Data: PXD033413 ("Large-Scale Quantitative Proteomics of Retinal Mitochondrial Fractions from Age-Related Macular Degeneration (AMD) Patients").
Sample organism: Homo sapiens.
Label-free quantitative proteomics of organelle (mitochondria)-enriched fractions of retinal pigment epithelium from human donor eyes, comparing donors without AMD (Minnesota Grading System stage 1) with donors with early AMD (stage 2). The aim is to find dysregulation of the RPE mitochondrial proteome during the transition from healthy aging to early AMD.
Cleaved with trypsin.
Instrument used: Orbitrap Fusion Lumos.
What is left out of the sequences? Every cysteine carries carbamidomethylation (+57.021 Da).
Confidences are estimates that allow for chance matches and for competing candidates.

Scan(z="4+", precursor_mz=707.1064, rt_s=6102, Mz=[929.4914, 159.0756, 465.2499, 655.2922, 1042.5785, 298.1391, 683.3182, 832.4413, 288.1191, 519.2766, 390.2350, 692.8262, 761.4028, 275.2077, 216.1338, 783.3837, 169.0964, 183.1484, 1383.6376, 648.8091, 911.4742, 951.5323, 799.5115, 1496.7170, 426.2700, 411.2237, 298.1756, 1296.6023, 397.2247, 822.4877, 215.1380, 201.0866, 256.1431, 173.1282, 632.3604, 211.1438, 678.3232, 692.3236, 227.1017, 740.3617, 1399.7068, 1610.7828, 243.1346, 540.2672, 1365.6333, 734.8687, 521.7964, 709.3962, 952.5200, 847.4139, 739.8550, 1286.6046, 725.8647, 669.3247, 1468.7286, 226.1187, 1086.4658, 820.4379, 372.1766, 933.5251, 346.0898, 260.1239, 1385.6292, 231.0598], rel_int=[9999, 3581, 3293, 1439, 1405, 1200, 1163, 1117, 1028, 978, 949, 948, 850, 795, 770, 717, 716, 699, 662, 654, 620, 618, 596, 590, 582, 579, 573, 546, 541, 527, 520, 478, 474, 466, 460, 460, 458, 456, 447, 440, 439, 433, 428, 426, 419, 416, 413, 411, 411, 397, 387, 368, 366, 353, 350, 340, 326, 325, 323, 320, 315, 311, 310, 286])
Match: SAEPLSKPWLEDDDSLLPAEIEDKK (prob. 90%)
Mods: none
Mass error: -1.9 ppm
Bond coverage: 10 of 24
Source protein: Interphotoreceptor matrix proteoglycan 2 (IMPG2, Q9BZV3)
Position in protein: 624-648
Assigned peaks: y(2) = 275.2077 | y(3) = 390.2350 | y(4) = 519.2766 | y(5) = 632.3604 | y(6) = 761.4028 | y(7) = 832.4413 | y(8) = 929.4914 | y(8)^2+ = 465.2499 | y(9) = 1042.5785 | y(9)^2+ = 521.7964 | b(2) = 159.0756 | b(3) = 288.1191 | y(8)-H2O = 911.4742 | a(3) = 260.1239 | internal PA = 169.0964 | internal PL-CO = 183.1484 | internal AE = 201.0866 | internal PL = 211.1438 | internal LE-CO = 215.1380 | internal SK = 216.1338 | internal EP = 227.1017 | internal DD = 231.0598 | internal LE = 243.1346 | internal AEP = 298.1391 | internal PLS = 298.1756 | internal DDD = 346.0898 | internal EIE = 372.1766 | internal PWL = 397.2247 | internal AEPL = 411.2237 | internal PLSK = 426.2700 | internal PAEIE = 540.2672 | internal PAEIED = 655.2922